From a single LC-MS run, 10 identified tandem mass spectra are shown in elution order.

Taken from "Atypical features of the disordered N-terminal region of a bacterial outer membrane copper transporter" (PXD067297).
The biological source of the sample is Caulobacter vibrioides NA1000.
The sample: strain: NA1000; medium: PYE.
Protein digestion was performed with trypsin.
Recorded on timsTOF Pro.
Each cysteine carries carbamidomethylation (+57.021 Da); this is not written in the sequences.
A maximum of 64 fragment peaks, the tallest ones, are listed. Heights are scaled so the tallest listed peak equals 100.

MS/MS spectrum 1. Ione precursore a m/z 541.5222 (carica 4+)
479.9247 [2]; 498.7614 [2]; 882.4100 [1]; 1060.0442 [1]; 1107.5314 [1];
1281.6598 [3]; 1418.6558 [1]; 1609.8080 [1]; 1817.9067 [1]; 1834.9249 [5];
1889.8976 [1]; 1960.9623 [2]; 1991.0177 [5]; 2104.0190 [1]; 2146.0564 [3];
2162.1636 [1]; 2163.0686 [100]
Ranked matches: {"GDRPQGDRPQGDRPQQTVR": "90%"}
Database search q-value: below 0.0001 | Organism: Caulobacter vibrioides | Precursor neutral mass: 2162.060 Da
Ion assignments: 2163.07 p; 1834.92 y16; 1991.02 y17; 1281.66 y11; 479.92 y12+++; 1609.81 y14; 1107.53 b10; 1418.66 b13-NH3; 1817.91 y16-NH3; 882.41 b8; 1889.90 b17

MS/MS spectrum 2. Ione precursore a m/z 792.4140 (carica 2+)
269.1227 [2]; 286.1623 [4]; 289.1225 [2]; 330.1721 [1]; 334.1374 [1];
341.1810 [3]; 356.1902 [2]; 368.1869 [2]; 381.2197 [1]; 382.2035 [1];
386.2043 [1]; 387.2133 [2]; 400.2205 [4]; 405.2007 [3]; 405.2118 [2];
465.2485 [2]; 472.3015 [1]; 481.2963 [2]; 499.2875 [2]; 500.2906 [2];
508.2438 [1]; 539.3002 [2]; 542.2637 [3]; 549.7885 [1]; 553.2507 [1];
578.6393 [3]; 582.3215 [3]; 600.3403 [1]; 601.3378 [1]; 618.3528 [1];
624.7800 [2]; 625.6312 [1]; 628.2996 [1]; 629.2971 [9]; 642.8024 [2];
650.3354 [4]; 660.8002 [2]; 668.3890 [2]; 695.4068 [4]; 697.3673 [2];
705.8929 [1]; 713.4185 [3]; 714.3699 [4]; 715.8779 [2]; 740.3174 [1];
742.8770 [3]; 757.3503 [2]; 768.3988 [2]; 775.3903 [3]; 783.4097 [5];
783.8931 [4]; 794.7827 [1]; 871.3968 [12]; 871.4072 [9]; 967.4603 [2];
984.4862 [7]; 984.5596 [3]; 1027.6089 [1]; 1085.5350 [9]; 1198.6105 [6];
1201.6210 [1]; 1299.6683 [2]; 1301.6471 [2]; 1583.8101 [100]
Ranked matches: {"VGQTLTINQSHGGSGK": "99%"}
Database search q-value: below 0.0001 | Organism: Caulobacter vibrioides | Precursor neutral mass: 1582.813 Da
Ion assignments: 1583.81 p; 871.40 y9; 629.30 y7; 1085.54 y11; 984.49 y10; 1198.61 y12; 783.41 p-H2O++; 650.34 y13++; 714.37 y14++; 400.22 internal GQTL; 783.89 p-NH3++; 695.41 b7-H2O; 713.42 b7; 542.26 y6; 582.32 b6-H2O; 742.88 y15++; 757.35 y8; 1299.67 y13; 405.21 y5; 499.29 b5; 967.46 y10-NH3; 368.19 b4-H2O; 356.19 internal INQ; 330.17 y4-H2O; 740.32 y8-NH3; 600.34 b6; 386.20 b4

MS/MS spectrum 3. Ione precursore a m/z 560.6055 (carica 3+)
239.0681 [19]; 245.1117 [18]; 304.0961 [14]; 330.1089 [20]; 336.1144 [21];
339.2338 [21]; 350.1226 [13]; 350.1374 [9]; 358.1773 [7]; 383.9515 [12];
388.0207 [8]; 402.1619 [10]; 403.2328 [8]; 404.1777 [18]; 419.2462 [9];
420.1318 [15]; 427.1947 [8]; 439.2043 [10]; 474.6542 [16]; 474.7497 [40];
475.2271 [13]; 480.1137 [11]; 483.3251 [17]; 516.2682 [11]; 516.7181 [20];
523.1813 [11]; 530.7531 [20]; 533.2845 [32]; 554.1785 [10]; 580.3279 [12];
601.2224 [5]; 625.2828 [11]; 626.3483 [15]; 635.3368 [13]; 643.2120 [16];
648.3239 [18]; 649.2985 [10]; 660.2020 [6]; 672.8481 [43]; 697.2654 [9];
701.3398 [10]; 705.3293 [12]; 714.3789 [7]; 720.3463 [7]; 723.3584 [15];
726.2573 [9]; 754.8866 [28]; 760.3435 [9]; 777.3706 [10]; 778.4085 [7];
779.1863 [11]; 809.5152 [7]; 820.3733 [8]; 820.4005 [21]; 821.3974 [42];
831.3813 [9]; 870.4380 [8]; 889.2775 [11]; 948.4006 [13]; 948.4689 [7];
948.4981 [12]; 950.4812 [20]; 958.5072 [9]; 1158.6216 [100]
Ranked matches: {"DGYGEPIKTADGGIMR": "90%"}
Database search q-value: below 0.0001 | Organism: Caulobacter vibrioides | Precursor neutral mass: 1678.795 Da
Ion assignments: 1158.62 y11; 672.85 y13++; 474.75 y9++; 533.28 y5; 336.11 b3; 820.40 y8; 648.32 y6; 626.35 internal PIKTAD; 635.34 y12-H2O++; 948.50 y9; 516.27 y5-NH3; 701.34 y7-H2O; 419.25 y3; 601.22 b6-H2O

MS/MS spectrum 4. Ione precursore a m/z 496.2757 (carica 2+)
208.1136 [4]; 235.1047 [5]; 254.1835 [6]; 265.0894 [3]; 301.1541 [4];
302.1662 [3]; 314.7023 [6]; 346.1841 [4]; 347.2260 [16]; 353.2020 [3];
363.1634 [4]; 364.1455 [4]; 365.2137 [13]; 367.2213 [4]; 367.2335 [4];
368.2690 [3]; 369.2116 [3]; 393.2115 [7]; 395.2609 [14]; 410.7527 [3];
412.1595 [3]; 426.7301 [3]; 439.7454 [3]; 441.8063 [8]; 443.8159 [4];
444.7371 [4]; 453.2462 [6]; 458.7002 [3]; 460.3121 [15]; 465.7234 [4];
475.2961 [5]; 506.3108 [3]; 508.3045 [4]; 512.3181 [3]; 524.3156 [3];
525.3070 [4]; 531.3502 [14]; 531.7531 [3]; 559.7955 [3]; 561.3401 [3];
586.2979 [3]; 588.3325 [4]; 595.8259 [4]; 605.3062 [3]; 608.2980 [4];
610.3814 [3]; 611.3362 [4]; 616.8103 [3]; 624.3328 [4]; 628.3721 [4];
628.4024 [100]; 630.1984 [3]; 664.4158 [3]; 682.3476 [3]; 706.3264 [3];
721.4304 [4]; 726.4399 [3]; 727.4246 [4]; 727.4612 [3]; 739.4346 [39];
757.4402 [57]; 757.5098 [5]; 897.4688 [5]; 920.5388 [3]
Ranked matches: {"AYEPAILSK": "99%"}
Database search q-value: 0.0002 | Organism: Caulobacter vibrioides | Precursor neutral mass: 990.537 Da
Ion assignments: 628.40 y6; 757.44 y7; 739.43 y7-H2O; 347.23 y3; 460.31 y4; 395.26 internal PAIL; 531.35 y5; 314.70 y6++; 235.10 b2; 364.15 b3; 610.38 y6-H2O

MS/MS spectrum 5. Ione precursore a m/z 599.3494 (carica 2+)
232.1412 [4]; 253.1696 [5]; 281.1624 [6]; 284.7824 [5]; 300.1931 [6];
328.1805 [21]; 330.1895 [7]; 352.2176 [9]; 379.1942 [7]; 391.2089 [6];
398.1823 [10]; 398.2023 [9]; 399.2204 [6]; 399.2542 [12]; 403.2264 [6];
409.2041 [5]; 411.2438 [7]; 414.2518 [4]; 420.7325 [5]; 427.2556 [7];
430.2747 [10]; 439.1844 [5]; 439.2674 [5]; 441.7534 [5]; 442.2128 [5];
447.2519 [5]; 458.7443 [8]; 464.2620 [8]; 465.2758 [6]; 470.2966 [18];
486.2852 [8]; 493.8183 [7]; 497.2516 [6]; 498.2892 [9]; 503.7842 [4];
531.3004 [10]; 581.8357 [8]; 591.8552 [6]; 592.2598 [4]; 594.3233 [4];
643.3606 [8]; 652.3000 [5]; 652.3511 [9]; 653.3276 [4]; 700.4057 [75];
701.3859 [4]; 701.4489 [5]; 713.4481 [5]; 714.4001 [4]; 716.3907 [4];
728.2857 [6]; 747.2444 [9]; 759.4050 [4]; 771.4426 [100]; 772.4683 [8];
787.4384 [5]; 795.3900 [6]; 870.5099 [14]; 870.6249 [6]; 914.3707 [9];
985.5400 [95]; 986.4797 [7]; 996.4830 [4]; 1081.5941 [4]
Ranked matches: {"VLDVAGNVAIAR": "90%"}
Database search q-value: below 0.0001 | Organism: Caulobacter vibrioides | Precursor neutral mass: 1196.684 Da
Ion assignments: 771.44 y8; 985.54 y10; 700.41 y7; 470.30 a5; 870.51 y9; 430.27 y4; 498.29 b5; 427.26 b4; 399.22 internal LDVA; 300.19 a3; 1081.59 y11-NH3

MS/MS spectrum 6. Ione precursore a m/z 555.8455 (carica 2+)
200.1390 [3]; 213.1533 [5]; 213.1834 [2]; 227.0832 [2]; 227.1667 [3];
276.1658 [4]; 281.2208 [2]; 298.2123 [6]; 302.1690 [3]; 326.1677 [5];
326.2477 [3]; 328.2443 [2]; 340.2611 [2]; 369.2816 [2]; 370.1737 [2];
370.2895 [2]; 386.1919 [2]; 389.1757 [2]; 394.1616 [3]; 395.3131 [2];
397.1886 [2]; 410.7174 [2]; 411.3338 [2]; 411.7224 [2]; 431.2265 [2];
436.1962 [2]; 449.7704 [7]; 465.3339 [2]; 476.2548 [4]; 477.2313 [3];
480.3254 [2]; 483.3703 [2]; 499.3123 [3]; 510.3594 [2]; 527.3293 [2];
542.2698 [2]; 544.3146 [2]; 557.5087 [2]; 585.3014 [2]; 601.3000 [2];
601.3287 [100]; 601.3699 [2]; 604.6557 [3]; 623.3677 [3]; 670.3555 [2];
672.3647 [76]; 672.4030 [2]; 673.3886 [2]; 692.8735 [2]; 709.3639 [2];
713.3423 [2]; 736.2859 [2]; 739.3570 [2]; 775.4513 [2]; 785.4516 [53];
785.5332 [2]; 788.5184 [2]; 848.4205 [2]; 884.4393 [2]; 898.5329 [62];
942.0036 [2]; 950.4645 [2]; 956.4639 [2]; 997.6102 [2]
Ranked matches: {"LVLLAPVETR": "99%"}
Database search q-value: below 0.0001 | Organism: Caulobacter vibrioides | Precursor neutral mass: 1109.676 Da
Ion assignments: 601.33 y5; 672.36 y6; 898.53 y8; 785.45 y7; 449.77 y8++; 298.21 internal LLA; 326.17 internal PVE; 276.17 y2; 326.25 b3; 510.36 b5; 997.61 y9

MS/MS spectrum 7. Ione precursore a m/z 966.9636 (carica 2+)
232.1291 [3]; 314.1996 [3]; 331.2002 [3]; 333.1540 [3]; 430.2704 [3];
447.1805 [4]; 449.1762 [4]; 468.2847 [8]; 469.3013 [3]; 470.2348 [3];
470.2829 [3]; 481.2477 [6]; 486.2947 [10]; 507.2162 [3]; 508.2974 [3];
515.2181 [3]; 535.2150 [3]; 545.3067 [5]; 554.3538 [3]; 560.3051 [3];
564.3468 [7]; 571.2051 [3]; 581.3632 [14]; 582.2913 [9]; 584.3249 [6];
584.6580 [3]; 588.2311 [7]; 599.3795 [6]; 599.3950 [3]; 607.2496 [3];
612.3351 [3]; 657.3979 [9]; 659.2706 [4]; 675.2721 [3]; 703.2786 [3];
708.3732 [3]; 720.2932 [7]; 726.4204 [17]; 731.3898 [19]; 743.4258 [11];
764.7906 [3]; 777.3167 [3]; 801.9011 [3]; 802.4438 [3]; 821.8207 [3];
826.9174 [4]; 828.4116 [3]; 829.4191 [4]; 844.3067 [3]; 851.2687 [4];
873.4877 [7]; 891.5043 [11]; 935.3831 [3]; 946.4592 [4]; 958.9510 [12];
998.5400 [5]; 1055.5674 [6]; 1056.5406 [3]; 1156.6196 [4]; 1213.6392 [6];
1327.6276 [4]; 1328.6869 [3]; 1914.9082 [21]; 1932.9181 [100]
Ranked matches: {"FDASNANGTGPGLWDVVGR": "90%"}
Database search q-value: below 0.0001 | Organism: Caulobacter vibrioides | Precursor neutral mass: 1931.913 Da
Ion assignments: 1932.92 p; 731.39 y6; 720.29 b7; 588.23 b6-H2O; 1055.57 y10; 1213.64 y12; 998.54 y9; 545.31 y5; 1156.62 y11; 826.92 y17-H2O++; 777.32 b8; 935.38 b10; 430.27 y4; 535.22 b5; 507.22 a5; 703.28 b7-NH3

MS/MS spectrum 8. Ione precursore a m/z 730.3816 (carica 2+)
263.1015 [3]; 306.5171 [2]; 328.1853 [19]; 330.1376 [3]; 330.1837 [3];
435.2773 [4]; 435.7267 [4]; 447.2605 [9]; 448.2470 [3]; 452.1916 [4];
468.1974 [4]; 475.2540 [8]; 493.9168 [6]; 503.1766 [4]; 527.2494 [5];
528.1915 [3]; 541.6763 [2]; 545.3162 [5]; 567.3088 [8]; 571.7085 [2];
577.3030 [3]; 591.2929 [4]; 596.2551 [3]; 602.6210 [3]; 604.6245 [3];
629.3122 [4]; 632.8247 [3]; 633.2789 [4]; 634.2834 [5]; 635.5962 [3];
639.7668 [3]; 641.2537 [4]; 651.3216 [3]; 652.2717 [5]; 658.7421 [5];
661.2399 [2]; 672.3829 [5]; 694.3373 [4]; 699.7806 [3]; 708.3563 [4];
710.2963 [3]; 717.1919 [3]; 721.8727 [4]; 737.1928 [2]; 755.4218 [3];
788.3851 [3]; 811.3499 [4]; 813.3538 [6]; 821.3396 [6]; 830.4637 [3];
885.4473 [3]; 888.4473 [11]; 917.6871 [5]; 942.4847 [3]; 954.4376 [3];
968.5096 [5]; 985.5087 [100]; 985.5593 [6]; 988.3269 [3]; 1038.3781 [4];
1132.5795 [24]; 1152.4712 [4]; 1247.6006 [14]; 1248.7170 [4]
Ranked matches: {"IVDFPDTPVAVMR": "99%"}
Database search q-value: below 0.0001 | Organism: Caulobacter vibrioides | Precursor neutral mass: 1458.749 Da
Ion assignments: 985.51 y9; 1132.58 y10; 328.19 b3; 1247.60 y11; 888.45 y8; 447.26 a4; 475.25 b4; 672.38 y6; 435.73 y8-H2O++; 721.87 p-NH3++; 755.42 y7-H2O; 788.39 b7; 263.10 internal DF

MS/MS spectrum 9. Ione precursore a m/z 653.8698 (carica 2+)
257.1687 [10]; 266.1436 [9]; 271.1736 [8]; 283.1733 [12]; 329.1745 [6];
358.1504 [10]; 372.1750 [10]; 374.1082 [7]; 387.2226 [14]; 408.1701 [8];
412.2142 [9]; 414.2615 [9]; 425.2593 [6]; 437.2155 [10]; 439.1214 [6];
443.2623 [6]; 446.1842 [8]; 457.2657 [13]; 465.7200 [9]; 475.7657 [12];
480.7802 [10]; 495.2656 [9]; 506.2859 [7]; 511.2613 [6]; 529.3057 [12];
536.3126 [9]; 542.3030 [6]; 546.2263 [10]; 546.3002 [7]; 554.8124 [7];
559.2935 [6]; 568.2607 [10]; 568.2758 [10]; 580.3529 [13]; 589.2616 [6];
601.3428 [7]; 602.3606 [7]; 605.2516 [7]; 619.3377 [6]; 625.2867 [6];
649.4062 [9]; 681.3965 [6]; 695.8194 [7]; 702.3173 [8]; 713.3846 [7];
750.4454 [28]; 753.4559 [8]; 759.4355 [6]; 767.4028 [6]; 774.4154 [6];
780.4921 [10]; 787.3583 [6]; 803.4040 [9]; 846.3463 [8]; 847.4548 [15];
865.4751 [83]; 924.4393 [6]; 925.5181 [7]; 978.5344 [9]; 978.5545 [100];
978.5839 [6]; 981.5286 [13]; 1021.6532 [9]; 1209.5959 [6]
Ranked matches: {"AASVIDTLTFLR": "90%"}
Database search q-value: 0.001 | Organism: Caulobacter vibrioides | Precursor neutral mass: 1305.725 Da
Ion assignments: 978.55 y8; 865.48 y7; 750.45 y6; 847.45 y7-H2O; 480.78 y8-H2O++; 649.41 y5; 536.31 y4; 271.17 y2-NH3; 329.17 b4

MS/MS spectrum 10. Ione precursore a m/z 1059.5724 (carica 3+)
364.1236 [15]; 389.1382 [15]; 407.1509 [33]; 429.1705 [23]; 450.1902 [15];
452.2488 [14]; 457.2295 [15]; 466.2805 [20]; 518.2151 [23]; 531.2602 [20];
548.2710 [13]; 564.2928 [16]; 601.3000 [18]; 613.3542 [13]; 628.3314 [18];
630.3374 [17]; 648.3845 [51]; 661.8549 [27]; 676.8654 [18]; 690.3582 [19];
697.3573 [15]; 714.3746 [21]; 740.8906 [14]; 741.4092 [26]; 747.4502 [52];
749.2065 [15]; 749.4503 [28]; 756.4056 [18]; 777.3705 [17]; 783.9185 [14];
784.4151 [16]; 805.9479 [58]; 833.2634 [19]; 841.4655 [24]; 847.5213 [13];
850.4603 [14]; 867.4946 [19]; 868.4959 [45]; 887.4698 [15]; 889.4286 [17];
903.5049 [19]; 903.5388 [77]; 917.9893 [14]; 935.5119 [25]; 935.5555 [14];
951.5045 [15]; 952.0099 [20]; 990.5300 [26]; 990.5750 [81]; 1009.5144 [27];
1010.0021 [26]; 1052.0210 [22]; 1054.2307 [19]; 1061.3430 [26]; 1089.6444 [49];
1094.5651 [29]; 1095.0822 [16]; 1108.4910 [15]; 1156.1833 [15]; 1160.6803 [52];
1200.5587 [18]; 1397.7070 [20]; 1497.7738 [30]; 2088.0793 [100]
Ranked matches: {"LLIQNGEVITGSNSALYGADAVSGVVNFVLR": "90%"}
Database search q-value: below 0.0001 | Organism: Caulobacter vibrioides | Precursor neutral mass: 3175.695 Da
Ion assignments: 2088.08 b21; 990.58 y9; 903.54 y8; 1160.68 y11; 747.45 y6; 648.38 y5; 1089.64 y10; 429.17 internal QNGE; 867.49 b8; 784.42 y15++ isotope; 783.92 y15++; 850.46 b8-NH3